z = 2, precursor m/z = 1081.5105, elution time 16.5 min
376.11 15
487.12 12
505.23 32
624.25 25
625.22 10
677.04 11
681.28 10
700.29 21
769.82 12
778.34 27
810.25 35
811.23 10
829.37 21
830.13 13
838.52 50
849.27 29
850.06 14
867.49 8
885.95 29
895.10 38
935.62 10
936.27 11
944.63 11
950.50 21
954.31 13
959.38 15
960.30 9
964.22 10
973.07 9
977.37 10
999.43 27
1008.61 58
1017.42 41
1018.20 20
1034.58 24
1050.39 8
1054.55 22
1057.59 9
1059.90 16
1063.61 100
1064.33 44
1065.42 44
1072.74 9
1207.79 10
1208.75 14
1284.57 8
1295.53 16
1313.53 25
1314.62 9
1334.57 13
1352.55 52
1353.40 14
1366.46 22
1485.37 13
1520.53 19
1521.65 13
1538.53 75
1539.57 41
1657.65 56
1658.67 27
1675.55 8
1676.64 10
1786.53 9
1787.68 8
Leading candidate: LMELHGEGSSSGKATGDETGAK 99%
Modified residues: none | Theoretical neutral mass: 2160.9957 Da | Error: +5.0 ppm | Share of listed intensity explained: 61% | Backbone bonds with an ion: 15 of 21 | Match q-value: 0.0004 | Protein match: Small ribosomal subunit protein eS1 (RPS3A, P61247) | Precursor neutral mass: 2161.006 Da
Peak assignments:
  376.11 y4+
  505.23 y5+
  778.34 y8+
  977.37 y10+
  1034.58 y11+
  1295.53 y14+
  1352.55 y15+
  1538.53 y17+
  769.82 y17++
  1675.55 y18+
  838.52 y18++
  895.10 y19++
  487.12 b4+
  624.25 b5+
  681.28 b6+
  810.25 b7+
  954.31 b9+
  1313.53 b13+
  1657.65 b17+
  973.07 b20++
  1008.61 b21++
  1017.42 y11-NH3+
  1334.57 y15-H2O+
  950.50 y20-H2O++
  936.27 b9-H2O+
  677.04 y15++ or y7+
  829.37 b17++ or y18-H2O++
  849.27 y9+ or b8-H2O+
  959.38 y10-H2O+ or y20++
  1072.74 precursor-H2O++
  625.22 b5+ isotope
  811.23 b7+ isotope
  1314.62 b13+ isotope
  1353.40 y15+ isotope
  1539.57 y17+ isotope
  1676.64 y18+ isotope

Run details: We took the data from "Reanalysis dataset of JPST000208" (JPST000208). Source organism: Homo sapiens. Sample details: material: cultured cells; health: colorectal cancer; mixed cell lines: SW480 (non-metastatic) and SW620 (metastatic). Proteins were proteolysed with trypsin. Instrument: LTQ Orbitrap Velos. Expect fragment mass errors of up to 0.5 m/z.